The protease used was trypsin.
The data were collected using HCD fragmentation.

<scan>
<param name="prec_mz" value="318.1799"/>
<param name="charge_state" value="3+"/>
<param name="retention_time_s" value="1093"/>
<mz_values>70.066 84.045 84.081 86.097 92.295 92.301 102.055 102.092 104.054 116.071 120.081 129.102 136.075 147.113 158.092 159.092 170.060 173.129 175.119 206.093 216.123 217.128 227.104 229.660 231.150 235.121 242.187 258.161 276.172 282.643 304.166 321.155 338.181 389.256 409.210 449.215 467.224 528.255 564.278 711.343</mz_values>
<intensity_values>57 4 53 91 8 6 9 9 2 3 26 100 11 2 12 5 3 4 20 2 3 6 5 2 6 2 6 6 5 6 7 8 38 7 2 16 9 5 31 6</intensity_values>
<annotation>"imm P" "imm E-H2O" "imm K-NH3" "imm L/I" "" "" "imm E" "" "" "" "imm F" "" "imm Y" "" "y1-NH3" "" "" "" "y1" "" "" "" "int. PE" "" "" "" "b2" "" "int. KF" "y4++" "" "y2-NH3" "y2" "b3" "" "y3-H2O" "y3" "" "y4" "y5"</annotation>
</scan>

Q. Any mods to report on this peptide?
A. The answer is no.

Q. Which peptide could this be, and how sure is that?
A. LKFPEYR
Conf.: very strong